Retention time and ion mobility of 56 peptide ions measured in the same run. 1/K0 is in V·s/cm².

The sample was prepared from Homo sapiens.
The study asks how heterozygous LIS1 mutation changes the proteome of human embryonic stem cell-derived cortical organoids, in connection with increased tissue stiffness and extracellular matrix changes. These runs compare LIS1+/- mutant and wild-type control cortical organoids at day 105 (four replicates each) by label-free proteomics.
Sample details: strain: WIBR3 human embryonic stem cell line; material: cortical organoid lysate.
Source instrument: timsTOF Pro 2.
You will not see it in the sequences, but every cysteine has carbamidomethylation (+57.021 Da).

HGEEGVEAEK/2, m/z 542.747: 2.7 min, 1/K0 0.809
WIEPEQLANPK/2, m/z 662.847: 47.1 min, 1/K0 0.929
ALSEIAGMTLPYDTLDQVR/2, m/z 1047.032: 75.4 min, 1/K0 1.159
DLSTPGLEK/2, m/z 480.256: 28.1 min, 1/K0 0.772
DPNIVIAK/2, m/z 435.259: 28.3 min, 1/K0 0.764
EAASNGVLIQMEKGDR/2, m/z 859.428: 34.1 min, 1/K0 1.089
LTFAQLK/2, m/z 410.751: 36.5 min, 1/K0 0.749
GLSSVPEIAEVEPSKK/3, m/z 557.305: 42.5 min, 1/K0 0.822
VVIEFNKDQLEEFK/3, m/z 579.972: 55.1 min, 1/K0 0.807
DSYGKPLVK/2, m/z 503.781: 12.3 min, 1/K0 0.838
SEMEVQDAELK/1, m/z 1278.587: 29.5 min, 1/K0 1.534
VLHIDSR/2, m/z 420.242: 9.6 min, 1/K0 0.780
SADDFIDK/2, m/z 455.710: 22.7 min, 1/K0 0.743
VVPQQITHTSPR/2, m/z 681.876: 15.5 min, 1/K0 0.973
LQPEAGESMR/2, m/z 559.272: 15.4 min, 1/K0 0.843
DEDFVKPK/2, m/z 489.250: 12.6 min, 1/K0 0.815
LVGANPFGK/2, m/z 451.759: 32.0 min, 1/K0 0.755
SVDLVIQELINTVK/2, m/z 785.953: 94.5 min, 1/K0 0.992
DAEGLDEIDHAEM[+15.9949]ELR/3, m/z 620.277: 53.4 min, 1/K0 0.835
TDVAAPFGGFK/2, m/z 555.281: 47.7 min, 1/K0 0.827
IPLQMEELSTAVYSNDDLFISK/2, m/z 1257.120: 84.0 min, 1/K0 1.259
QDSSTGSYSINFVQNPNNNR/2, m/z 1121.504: 45.3 min, 1/K0 1.135
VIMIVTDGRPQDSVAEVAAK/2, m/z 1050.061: 51.0 min, 1/K0 1.230
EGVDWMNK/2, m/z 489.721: 30.2 min, 1/K0 0.779
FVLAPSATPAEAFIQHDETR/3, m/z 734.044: 61.0 min, 1/K0 0.950
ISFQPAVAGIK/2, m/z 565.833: 48.2 min, 1/K0 0.848
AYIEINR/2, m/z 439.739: 22.6 min, 1/K0 0.747
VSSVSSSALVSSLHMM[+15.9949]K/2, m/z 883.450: 44.5 min, 1/K0 1.178
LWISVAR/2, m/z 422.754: 44.7 min, 1/K0 0.760
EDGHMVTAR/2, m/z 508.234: 4.2 min, 1/K0 0.824
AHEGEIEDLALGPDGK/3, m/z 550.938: 41.1 min, 1/K0 0.822
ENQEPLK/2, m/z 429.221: 5.8 min, 1/K0 0.770
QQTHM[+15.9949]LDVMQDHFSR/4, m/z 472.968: 29.1 min, 1/K0 0.792
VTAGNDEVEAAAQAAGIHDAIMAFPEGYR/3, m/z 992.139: 70.5 min, 1/K0 1.052
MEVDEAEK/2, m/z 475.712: 10.4 min, 1/K0 0.794
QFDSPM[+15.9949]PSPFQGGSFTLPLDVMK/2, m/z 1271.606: 85.0 min, 1/K0 1.275
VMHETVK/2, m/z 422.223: 3.7 min, 1/K0 0.778
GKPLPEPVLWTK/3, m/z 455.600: 44.7 min, 1/K0 0.699
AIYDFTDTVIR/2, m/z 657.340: 59.8 min, 1/K0 0.921
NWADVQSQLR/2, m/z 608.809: 40.9 min, 1/K0 0.882
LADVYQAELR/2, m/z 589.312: 38.3 min, 1/K0 0.888
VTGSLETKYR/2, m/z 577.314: 11.5 min, 1/K0 0.894
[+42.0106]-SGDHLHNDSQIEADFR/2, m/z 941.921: 35.1 min, 1/K0 1.050
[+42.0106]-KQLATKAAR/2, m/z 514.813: 4.1 min, 1/K0 0.855
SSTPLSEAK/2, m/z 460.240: 9.8 min, 1/K0 0.782
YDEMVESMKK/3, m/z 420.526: 18.1 min, 1/K0 0.711
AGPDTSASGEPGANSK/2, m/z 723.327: 8.6 min, 1/K0 0.917
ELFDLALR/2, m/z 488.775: 62.7 min, 1/K0 0.807
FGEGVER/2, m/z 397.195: 11.9 min, 1/K0 0.726
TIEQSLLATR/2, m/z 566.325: 40.8 min, 1/K0 0.847
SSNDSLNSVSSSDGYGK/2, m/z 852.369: 22.7 min, 1/K0 0.996
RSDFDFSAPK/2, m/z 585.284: 28.0 min, 1/K0 0.879
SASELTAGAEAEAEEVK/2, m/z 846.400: 41.1 min, 1/K0 1.030
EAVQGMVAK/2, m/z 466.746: 14.2 min, 1/K0 0.784
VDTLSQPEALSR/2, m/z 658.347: 32.3 min, 1/K0 0.930
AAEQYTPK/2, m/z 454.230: 7.3 min, 1/K0 0.780